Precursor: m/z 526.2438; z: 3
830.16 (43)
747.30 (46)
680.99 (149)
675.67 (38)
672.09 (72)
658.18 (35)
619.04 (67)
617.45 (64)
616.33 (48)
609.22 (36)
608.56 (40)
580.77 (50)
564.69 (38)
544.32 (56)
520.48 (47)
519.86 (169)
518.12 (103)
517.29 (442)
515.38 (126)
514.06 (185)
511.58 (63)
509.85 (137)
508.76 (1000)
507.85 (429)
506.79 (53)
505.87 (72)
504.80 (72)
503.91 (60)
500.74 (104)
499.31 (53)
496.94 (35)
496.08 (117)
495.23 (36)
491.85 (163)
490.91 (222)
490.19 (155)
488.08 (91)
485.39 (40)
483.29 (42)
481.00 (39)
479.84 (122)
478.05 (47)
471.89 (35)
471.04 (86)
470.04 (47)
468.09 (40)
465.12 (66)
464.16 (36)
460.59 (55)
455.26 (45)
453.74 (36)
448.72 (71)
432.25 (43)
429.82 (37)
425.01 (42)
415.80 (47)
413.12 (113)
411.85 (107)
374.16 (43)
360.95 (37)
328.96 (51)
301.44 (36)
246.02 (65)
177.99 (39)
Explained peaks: 411.85 -> y_10+++, 479.84 -> b_8++, 488.08 -> y_12+++, 490.19 -> y_4+, 616.33 -> b_5+, 680.99 -> y_11++, 747.30 -> y_6+
Likeliest peptide: DTQDRLTQEEDAR
How sure: 99%
Next best: n/a
Modifications: none; Monoisotopic mass: 1575.7125 Da; Matched intensity: 12%; Backbone bonds with an ion: 7 of 12; Precursor neutral mass: 1575.710 Da; Order not fixed by the main ion series: D4-R5, L6-T7, E10-R13

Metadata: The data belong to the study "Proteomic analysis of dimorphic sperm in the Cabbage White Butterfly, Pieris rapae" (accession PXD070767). Sample source (organism): Pieris rapae rapae. Conditions of this sample: health: wild-caught adult male. Proteins were digested with trypsin. The peptide ions were fragmented by CID; the mass spectrometer was Orbitrap Fusion Lumos. Fragment masses are of low resolution, good to about 0.5 m/z.